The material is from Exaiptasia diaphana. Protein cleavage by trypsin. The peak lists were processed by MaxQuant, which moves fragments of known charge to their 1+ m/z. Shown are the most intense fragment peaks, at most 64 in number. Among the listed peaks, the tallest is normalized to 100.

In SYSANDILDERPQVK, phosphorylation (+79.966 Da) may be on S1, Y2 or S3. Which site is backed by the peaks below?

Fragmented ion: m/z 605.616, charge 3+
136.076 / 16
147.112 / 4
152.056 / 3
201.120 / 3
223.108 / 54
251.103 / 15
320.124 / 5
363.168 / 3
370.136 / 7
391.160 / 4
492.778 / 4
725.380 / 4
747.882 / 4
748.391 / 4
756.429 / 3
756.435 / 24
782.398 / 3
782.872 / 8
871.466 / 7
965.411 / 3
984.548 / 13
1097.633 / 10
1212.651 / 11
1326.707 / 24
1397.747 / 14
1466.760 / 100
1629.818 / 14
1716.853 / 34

When tested against b2+ at 251.103 and y13++ at 782.872, the placement at S3 holds and the placement at Y2 does not. When tested against b2+ at 251.103 and y13++ at 782.872, the placement at S3 holds and the placement at S1 does not. The site is S3, and the peptide is written SYS(+79.97)ANDILDERPQVK.

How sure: confident, 98%
Labelled peaks: 147.112 y1+, 756.435 y6+, 871.466 y7+, 984.548 y8+, 492.778 y8++, 1097.633 y9+, 1212.651 y10+, 1326.707 y11+, 1397.747 y12+, 782.872 y13++, 251.103 b2+, 1466.760 y13-H3PO4+, 1629.818 y14-H3PO4+, 320.124 b3-H3PO4+, 391.160 b4-H3PO4+, 223.108 a2+, 136.076 imm Y